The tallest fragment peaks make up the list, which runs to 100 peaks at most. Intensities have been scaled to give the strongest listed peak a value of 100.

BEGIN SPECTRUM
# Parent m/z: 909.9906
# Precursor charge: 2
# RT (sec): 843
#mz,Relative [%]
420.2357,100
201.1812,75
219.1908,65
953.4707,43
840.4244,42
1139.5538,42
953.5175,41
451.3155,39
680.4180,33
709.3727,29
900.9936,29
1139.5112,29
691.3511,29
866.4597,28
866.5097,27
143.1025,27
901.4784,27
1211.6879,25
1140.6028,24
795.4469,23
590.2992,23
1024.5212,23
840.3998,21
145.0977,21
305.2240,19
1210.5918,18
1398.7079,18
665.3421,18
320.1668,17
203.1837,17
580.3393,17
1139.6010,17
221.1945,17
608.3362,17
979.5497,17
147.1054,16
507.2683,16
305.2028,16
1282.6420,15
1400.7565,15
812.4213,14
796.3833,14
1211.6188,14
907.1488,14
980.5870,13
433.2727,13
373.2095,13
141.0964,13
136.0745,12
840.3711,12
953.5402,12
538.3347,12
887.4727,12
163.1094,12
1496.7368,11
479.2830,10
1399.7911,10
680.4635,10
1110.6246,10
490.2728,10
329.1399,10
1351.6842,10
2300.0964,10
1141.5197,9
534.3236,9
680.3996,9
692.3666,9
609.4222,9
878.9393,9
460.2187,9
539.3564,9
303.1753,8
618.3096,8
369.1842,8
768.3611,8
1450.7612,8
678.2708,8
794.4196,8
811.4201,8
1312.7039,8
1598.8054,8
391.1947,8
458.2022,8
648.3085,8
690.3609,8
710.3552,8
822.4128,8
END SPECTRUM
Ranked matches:
* (+304.21)-DSTTMIADAASK(+304.21): 99%
Chemical formula: C62[13C]14H131N19[15N]2O27S; Share of listed intensity explained: 33%; Cleavages seen: 9 of 11; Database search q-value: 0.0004; Precursor neutral mass: 1817.967 Da; Order not fixed by the main ion series: A10-S11
Ion assignments:
| m/z | ion |
|---|---|
| 451.3155 | y1 +K(+304.21) |
| 680.4180 | y4 +AAS |
| 795.4469 | y5 +D |
| 979.5497 | y7 +IA |
| 1110.6246 | y8 +M |
| 1312.7039 | y10 +TT |
| 420.2357 | b1 +(+304.21)-D |
| 507.2683 | b2 +S |
| 709.3727 | b4 +TT |
| 840.3998 | b5 +M |
| 953.4707 | b6 +I |
| 1024.5212 | b7 +A |
| 1139.5538 | b8 +D |
| 1210.5918 | b9 +A |
| 590.2992 | b3-H2O |
| 691.3511 | b4-H2O |
| 479.2830 | a2 |
| 900.9936 | p-H2O++ |
| 901.4784 | p-NH3++ |

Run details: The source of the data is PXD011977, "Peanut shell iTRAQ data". Material from Arachis hypogaea was analysed. Conditions of this sample: run type: fraction series; material: shell; extract: high-pH reversed-phase peptide fraction; itraq channels: mixed treatment conditions. Protein digestion was performed with trypsin. Recorded on TripleTOF 5600.